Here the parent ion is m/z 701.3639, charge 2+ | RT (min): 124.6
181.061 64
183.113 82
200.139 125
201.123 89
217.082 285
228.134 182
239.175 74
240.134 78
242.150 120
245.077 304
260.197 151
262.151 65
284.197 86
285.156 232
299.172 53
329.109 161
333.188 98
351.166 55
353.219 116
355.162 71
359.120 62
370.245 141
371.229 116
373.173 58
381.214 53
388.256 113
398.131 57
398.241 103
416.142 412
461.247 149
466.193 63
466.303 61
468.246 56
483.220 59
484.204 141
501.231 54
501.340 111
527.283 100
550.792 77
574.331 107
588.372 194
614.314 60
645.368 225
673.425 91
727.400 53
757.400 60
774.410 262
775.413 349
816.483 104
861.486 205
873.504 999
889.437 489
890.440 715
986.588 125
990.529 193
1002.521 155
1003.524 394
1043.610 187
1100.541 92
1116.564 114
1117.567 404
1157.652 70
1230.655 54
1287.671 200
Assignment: DENGIGDLSLQLK 0.99
Modifications: none
Formula: C59H100N16O23
Calculated mass: 1400.7147 Da
Error: -1.1 ppm
Matched intensity: 38%
Cleavages seen: 9 of 12
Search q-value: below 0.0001
Precursor neutral mass: 1400.713 Da
Labelled peaks:
217.082 a2
228.134 int(GIG)
245.077 b2
260.197 y2
285.156 int(NGI)
359.120 b3
370.245 y3-H2O
371.229 y3-NH3
373.173 int(GDLS)
388.256 y3
398.131 b4-H2O
416.142 b4
501.340 y4
588.372 y5
816.483 y7
873.504 y8
986.588 y9
1043.610 y10
1157.652 y11
Further peaks fit a co-eluting peptide: IGLNLDEAIQASR (2+), giving y2 262.151, b3 284.197, y3 333.188, b4 398.241, y4 461.247, y5 574.331, y6 645.368, y7 774.410, y8 889.437, y9 1002.521, y10 1116.564

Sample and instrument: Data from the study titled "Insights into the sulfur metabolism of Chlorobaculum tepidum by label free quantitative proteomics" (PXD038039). Species sampled: Chlorobaculum tepidum TLS. The proteins had been digested by trypsin. Method used for fragmentation: HCD.